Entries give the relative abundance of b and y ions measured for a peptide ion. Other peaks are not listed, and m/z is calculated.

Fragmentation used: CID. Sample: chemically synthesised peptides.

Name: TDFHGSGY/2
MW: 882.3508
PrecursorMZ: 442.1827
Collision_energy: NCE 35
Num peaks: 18
182.081 57 y1
217.082 36 b2
239.103 37 y2
260.611 1 y5^2
279.619 4 b5^2
326.135 4 y3
334.145 5 y6^2
351.646 6 b7^2
364.150 5 b3
383.156 9 y4
391.659 3 y7^2
501.209 19 b4
520.215 8 y5
558.231 7 b5
645.263 35 b6
667.283 100 y6
702.284 61 b7
782.310 19 y7

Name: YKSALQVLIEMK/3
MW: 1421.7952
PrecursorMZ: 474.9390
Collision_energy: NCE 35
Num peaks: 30
147.113 3 y1
204.102 1 y3^2
225.621 2 b4^2
260.644 2 y4^2
278.153 13 y2
282.163 7 b5^2
292.166 8 b2
317.186 31 y5^2
346.192 88 b6^2
366.720 30 y6^2
379.198 5 b3
395.727 74 b7^2
407.196 22 y3
430.749 20 y7^2
450.235 5 b4
452.269 89 b8^2
487.291 3 y8^2
508.811 12 b9^2
520.280 100 y4
563.319 20 b5
566.326 12 y10^2
573.332 17 b10^2
630.373 5 y11^2
633.364 83 y5
638.852 8 b11^2
691.377 29 b6
732.432 72 y6
790.446 24 b7
860.491 3 y7
903.530 4 b8

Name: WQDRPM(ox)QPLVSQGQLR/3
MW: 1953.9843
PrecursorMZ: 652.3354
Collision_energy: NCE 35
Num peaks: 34
288.203 2 y2
315.145 8 b2
344.690 3 y6^2
394.225 2 y7^2
415.684 1 b6^2
416.262 3 y3
430.172 3 b3
473.283 29 y4
479.714 15 b7^2
499.293 24 y9^2
528.240 9 b8^2
563.322 8 y10^2
584.782 90 b9^2
586.273 15 b4
601.342 19 y5
634.316 100 b10^2
677.832 13 b11^2
685.366 9 y12^2
688.374 84 y6
741.862 23 b12^2
763.417 13 y13^2
770.372 6 b13^2
787.442 56 y7
820.930 84 y14^2
830.361 6 b6
834.402 6 b14^2
884.960 14 y15^2
890.944 6 b15^2
900.526 5 y8
958.420 20 b7
997.579 17 y9
1125.637 2 y10
1168.557 2 b9
1267.625 2 b10